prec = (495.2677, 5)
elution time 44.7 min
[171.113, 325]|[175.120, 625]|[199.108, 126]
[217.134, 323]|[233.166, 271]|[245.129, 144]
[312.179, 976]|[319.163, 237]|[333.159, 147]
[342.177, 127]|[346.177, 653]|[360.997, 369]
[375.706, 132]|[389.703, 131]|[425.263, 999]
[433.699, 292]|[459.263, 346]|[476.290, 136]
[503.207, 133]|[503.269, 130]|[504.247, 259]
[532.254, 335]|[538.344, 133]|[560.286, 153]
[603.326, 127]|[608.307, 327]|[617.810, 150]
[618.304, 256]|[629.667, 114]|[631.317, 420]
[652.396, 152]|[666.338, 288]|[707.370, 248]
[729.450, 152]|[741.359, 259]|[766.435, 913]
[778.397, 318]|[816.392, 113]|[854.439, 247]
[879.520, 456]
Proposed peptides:
- TPFLQGGDAGNREHLINNLIHR: high
Formula: C107H170N36O32 | Calculated mass: 2471.2782 Da | Error: +9.7 ppm | Share of listed intensity explained: 53% | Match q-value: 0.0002 | From protein: Large ribosomal subunit protein uL30 (rpl7, P11874) | Position in protein: 223-244 | Organism: Dictyostelium discoideum | Neutral mass: 2471.302 Da | Residues the ladder does not order: T1-P2, Q5-D8, A9-L15
Ion assignments:
a2 171.113
y1 175.120
b2 199.108
int(PF-28) 217.134
int(PF) 245.129
y2 312.179
int(INN) 342.177
b3 346.177
y3 425.263
b4 459.263
y4 538.344
y5 652.396
y6 766.435
b8 816.392
y7 879.520

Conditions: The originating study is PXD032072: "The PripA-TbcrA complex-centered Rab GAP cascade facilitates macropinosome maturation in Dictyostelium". The sample comes from Dictyostelium discoideum. Cleavage enzyme: trypsin. Spectra were acquired by HCD fragmentation; the instrument was Q Exactive.